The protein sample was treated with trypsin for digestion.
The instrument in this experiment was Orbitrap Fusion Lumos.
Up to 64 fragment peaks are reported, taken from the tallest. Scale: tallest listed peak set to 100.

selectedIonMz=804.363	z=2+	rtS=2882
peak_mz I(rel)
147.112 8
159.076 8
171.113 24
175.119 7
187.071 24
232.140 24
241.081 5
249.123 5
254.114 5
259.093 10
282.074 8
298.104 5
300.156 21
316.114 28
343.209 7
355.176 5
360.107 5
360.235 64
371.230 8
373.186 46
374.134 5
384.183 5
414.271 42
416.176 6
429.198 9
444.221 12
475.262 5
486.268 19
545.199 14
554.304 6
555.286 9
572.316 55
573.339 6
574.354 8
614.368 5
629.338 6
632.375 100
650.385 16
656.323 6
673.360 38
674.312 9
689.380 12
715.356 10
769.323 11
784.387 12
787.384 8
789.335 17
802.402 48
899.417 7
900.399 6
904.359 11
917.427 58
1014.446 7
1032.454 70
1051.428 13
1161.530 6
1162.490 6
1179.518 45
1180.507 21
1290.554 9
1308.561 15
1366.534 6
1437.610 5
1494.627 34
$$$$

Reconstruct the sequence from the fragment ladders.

The precursor's neutral mass is 1606.711 Da, given m/z 804.363 and charge 2+.

y series, reading in from the C-terminus, initial value water plus a proton (19.018):
y1 147.112: +128.094 = K
y3 360.235: +213.123 = possibly G + R, or N + V (order not shown)
y4 475.262: +115.027 = D
y5 572.316: +97.054 = P
y6 673.360: +101.044 = T
y7 802.402: +129.042 = E
y8 917.427: +115.025 = D
y9 1032.454: +115.027 = D
y10 1179.518: +147.064 = F
y11 1308.561: +129.043 = E
y12 1437.610: +129.049 = E
y13 1494.627: +57.017 = G
What is left from the last y ion to MH+: 113.09 = L/I

With a proton (1.007) as the starting point, the b ladder from the N-terminus reads:
b2 171.113: +170.106 = possibly A + V, or G + L/I (order not shown)
b3 300.156: +129.043 = E
b4 429.198: +129.042 = E

That gives LGEEFDDETPD(213.123 Da)K; these steps do not settle the rest. Mass does not tell L from I, so L stands for either.

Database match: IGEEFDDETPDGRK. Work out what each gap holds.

GR accounts for the 213.123 gap (calc. 213.123).
The peptide's calculated mass is 1606.711 Da.

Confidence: confident, 99%
Assigned peaks: 1032.454 is y9+, 360.235 is y3+, 917.427 is y8+, 572.316 is y5+, 802.402 is y7+, 1179.518 is y10+, 673.360 is y6+, 1494.627 is y13+, 316.114 is int. GEE, 171.113 is b2+, 187.071 is int. GE, 300.156 is b3+, 1308.561 is y11+, 784.387 is y7-H2O+, 259.093 is int. EE, 429.198 is b4+, 1290.554 is y11-H2O+, 555.286 is y5-NH3+, 159.076 is int. GE-CO, 147.112 is y1+, 343.209 is y3-NH3+, 1014.446 is y9-H2O+, 899.417 is y8-H2O+, 1162.490 is y10-NH3+, 554.304 is y5-H2O+, 900.399 is y8-NH3+, 1437.610 is y12+, 241.081 is int. EE-H2O, 298.104 is int. GEE-H2O, 475.262 is y4+